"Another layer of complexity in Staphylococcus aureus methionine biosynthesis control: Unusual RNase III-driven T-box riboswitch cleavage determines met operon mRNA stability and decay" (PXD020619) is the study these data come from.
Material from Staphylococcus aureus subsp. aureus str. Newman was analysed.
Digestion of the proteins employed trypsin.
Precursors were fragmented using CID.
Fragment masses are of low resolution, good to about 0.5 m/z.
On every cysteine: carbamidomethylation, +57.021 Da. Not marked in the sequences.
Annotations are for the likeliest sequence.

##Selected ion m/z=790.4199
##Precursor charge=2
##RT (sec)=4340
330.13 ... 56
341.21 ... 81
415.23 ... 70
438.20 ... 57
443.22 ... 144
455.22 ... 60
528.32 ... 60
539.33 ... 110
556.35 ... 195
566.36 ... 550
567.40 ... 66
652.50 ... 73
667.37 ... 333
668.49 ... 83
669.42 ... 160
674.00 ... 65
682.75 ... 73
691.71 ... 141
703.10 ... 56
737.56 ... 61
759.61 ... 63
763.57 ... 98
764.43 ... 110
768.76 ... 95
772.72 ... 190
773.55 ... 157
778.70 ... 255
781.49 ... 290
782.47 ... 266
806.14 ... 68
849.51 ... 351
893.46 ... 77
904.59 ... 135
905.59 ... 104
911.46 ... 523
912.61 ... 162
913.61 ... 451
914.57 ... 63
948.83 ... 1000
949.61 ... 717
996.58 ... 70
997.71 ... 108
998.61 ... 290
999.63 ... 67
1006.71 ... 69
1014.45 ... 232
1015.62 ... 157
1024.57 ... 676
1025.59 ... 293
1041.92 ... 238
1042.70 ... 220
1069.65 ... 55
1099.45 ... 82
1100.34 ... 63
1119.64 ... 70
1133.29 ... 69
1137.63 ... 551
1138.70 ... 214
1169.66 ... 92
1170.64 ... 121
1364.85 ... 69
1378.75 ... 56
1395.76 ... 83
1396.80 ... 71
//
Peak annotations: [(330.13, "b3"), (341.21, "y3"), (415.23, "a4"), (443.22, "b4"), (528.32, "a5"), (539.33, "b5-NH3"), (556.35, "b5"), (566.36, "y5"), (567.40, "y5 isotope"), (652.50, "b6-NH3"), (667.37, "y6"), (668.49, "y6 isotope"), (669.42, "b6"), (674.00, "y12-H2O++"), (764.43, "y7-H2O"), (782.47, "y7"), (893.46, "y8-H2O"), (911.46, "y8"), (912.61, "y8 isotope"), (913.61, "b8"), (914.57, "b8 isotope"), (996.58, "b9-H2O"), (1014.45, "b9"), (1015.62, "b9 isotope"), (1024.57, "y9"), (1025.59, "y9 isotope"), (1119.64, "y10-H2O"), (1137.63, "y10"), (1138.70, "y10 isotope"), (1364.85, "y12"), (1378.75, "b13-NH3"), (1395.76, "b13"), (1396.80, "b13 isotope")]
Assignment: SQNIILEDTPQGVR(+10.01) (99%)
Explained intensity: 53%
Bond coverage: 10 of 13
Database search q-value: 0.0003
Source protein: Cysteine--tRNA ligase (cysS, A6QEI2)
Location: 449-462
Taxon: Staphylococcus aureus
Measured neutral mass: 1578.825 Da
Residues whose order the peaks leave open: S1-Q2, P10-Q11, G12-V13